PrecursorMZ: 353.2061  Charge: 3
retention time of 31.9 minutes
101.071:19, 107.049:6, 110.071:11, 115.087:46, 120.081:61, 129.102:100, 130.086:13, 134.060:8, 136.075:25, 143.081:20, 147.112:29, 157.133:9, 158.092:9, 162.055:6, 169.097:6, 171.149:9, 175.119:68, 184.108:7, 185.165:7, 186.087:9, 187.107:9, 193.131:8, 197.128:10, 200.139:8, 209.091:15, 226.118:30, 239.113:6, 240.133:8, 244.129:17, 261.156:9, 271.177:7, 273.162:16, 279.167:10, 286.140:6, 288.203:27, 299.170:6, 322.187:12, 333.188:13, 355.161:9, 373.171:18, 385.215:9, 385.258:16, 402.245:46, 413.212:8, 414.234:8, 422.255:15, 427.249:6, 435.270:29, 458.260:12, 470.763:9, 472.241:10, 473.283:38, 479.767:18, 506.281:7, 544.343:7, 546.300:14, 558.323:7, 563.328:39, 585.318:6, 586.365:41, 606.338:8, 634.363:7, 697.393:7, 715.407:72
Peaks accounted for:
  158.092 y1-NH3
  175.119 y1
  187.107 a2
  271.177 y2-NH3
  288.203 y2
  299.170 LAN internal
  355.161 DKE-H2O internal
  373.171 DKE internal
  385.215 y3-NH3
  402.245 y3
  422.255 y7²⁺
  470.763 y8-H2O²⁺
  472.241 b4
  473.283 y4
  479.767 y8²⁺
  585.318 b5
  586.365 y5
  697.393 y6-H2O
  715.407 y6
Putative peptide: VDKELANIR (prob. 99%)
Formula: C45H80N14O15; Precursor error: +3.5 ppm; Matched intensity: 37%; Backbone bonds with an ion: 8 of 8; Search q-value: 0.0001; Neutral mass: 1056.596 Da; Order not fixed by the main ion series: none

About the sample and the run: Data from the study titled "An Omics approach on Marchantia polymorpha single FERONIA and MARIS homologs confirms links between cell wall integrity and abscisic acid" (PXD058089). The sample was obtained from Marchantia polymorpha. Conditions of this sample: run type: fraction series; material: thallus with rhizoids; pooled conditions: Tak-1, Tak-2, Mpfer-1, Mpmri-1; extract: strong cation exchange fractionation; fraction: SCX fraction 8. The proteins had been digested by trypsin. Precursors were fragmented using HCD; instrument: Q Exactive Plus.